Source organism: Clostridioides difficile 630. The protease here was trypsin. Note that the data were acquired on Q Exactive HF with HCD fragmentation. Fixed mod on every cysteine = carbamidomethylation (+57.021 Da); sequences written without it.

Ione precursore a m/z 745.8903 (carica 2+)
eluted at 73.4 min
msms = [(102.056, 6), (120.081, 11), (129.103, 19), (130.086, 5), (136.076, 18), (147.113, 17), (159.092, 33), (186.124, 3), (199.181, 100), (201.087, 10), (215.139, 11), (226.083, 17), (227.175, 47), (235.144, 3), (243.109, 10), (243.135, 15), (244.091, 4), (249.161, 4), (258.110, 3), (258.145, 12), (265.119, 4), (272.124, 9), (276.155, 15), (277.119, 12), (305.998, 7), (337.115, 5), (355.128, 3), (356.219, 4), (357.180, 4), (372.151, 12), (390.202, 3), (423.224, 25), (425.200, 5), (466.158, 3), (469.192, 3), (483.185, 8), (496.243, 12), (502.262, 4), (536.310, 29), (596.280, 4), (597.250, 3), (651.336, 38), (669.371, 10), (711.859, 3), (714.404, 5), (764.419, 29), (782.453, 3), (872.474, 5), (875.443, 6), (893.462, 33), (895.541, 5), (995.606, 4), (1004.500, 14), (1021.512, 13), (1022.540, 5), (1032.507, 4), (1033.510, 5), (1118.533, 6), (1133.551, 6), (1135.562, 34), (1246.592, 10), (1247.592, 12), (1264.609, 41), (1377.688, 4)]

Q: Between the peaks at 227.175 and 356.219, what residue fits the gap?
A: The step is 129.044; glutamate (E) has residue mass 129.043 and matches it.

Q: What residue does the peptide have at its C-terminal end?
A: It is lysine (K).

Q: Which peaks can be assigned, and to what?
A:
ion	m/z
y1	147.113
y2	276.155
y3	423.224
y4	536.310
y5	651.336
y6	764.419
y7	893.462
y8	1021.512
y9	1135.562
y10	1264.609
y11	1377.688
b2	227.175
b3	356.219
y1-H2O	129.103
y1-NH3	130.086
y2-H2O	258.145
y8-NH3	1004.500
y8-H2O++	502.262
y9-NH3	1118.533
y10-H2O	1246.592
a2	199.181
int LE-CO	215.139
int EN-H2O	226.083
int NQ	243.109
int LE	243.135
int EN	244.091
int QE	258.110
int FE	277.119
int LEN	357.180
int ENQ	372.151
int LFE	390.202
imm(E)	102.056
imm(F)	120.081
y10-H2O isotope	1247.592

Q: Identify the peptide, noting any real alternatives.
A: ILENQEIDLFEK
Estimated confidence: 0.99

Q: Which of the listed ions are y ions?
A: y1, y2, y3, y4, y5, y6, y7, y8, y9, y10 and y11.